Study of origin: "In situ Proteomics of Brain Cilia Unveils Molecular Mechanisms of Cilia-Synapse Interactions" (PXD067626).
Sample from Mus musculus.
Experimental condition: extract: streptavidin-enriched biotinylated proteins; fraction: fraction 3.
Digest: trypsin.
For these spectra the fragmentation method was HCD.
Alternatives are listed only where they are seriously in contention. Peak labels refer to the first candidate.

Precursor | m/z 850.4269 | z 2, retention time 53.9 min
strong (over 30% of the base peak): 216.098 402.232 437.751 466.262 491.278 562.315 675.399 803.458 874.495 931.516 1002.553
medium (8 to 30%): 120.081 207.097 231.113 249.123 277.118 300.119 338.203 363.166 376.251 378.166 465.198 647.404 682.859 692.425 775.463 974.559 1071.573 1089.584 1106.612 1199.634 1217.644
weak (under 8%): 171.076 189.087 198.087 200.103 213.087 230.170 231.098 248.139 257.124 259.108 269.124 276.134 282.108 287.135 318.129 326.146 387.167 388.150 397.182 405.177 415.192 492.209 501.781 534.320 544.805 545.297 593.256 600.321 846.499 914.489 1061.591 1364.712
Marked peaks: 207.10 y2 +TS | 376.25 b1 +(tmtpro)-A | 491.28 b2 +D | 562.32 b3 +A | 675.40 b4 +L | 803.46 b5 +Q | 874.50 b6 +A | 931.52 b7 +G | 1002.55 b8 +A | 1089.58 b9 +S | 1217.64 b10 +Q | 1364.71 b11 +F | 189.09 y2-H2O | 318.13 y3-H2O | 465.20 y4-H2O | 593.26 y5-H2O | 914.49 b7-NH3 | 1071.57 b9-H2O | 1199.63 b10-H2O | 534.32 a3 | 647.40 a4 | 775.46 a5 | 846.50 a6 | 974.56 a8 | 1061.59 a9 | 198.09 internal SQ-H2O | 200.10 internal QA | 213.09 internal ET-H2O | 216.10 internal SQ | 231.10 internal ET | 248.14 internal QF-CO | 249.12 internal FE-CO | 257.12 internal QAG | 259.11 internal FE-H2O | 269.12 internal ASQ-H2O | 276.13 internal QF | 277.12 internal FE | 287.14 internal ASQ | 363.17 internal SQF | 378.17 internal FET | 387.17 internal QFE-H2O | 405.18 internal QFE | 492.21 internal SQFE | 120.08 imm F
ID: (tmtpro)-ADALQAGASQFETS
Confidence in the match: 99%
Chemical formula: C66[13C]7H115N17[15N]2O27
Mass error: +0.4 ppm
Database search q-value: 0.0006
Residues whose order the peaks leave open: T13-S14